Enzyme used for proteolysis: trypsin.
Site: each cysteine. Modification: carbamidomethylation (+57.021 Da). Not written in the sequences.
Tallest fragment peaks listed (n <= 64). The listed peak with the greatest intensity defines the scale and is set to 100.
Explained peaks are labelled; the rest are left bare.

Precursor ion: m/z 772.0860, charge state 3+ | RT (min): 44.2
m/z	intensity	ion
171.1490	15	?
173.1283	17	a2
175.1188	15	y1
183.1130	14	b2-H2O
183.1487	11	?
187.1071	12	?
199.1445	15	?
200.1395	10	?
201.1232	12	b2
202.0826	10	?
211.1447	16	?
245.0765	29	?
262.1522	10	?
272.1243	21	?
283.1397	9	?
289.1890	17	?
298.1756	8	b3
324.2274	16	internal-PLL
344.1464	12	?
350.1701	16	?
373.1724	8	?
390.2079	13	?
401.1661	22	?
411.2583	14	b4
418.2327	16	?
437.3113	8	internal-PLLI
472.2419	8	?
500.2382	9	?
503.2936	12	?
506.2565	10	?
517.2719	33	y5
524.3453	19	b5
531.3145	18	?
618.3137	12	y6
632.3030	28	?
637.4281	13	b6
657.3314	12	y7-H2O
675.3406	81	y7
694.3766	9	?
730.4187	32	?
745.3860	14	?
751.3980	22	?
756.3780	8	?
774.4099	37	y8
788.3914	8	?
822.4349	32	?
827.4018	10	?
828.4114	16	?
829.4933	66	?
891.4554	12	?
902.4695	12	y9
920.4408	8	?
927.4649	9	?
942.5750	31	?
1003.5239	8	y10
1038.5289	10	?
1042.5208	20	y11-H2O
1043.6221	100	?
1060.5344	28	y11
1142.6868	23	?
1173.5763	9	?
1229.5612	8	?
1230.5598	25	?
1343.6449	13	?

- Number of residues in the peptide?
  Peptide length = 23 residues.

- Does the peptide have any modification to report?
  No, none.

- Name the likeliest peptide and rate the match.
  {"ISPLLIAQSMSIGTQVGTPTSGR": "confident"}